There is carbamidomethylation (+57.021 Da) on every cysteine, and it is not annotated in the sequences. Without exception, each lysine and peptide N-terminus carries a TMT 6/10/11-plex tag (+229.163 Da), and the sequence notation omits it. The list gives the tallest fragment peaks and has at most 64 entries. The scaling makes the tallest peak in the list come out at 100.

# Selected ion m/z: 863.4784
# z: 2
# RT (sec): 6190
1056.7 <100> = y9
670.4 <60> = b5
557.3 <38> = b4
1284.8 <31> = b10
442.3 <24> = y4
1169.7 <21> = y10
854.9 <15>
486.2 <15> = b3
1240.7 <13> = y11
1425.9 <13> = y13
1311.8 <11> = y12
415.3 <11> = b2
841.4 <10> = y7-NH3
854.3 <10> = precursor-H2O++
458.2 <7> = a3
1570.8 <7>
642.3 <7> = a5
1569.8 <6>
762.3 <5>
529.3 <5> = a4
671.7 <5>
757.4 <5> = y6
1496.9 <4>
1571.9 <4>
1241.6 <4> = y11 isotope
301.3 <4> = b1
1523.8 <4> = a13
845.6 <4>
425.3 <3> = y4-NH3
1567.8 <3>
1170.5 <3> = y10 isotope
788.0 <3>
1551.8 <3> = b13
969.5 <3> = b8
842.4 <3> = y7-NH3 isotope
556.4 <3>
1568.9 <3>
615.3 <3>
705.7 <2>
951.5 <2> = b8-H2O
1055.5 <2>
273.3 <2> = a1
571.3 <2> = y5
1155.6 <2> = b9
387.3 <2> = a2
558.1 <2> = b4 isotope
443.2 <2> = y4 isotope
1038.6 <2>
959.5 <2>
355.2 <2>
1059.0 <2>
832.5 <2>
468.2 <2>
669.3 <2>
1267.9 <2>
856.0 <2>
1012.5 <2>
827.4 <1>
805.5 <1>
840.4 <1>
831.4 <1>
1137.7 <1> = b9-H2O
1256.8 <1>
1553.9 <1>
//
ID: ANAALPTTWEPVAR (near certain)
Chemical formula: C75[13C]4H125N20[15N]O22
Error: +0.6 ppm
Share of listed intensity explained: 82%
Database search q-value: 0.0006
Species: Paratrimastix pyriformis
Residues the ladder does not order: P6-T8, P11-A13

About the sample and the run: Sample from Paratrimastix pyriformis. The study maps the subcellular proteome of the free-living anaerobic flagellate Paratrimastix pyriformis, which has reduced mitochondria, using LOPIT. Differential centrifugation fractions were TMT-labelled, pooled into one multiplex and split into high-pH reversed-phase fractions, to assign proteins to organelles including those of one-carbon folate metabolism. Differential centrifugation fractions (9 pellets plus cytosol); SP3 trypsin digestion; TMT10plex labelling; pooled and high-pH reversed-phase fractionated into 8 fractions; nanoLC on 50 cm EASY-Spray column, Orbitrap Fusion SPS-MS3. Experimental condition: material: cells; tmt channels: differential centrifugation subcellular fractions (LOPIT). Peptides were generated by digestion with trypsin. Fragmentation by CID; spectra measured on Orbitrap Fusion. MS2 resolution: low (0.5 m/z tolerance).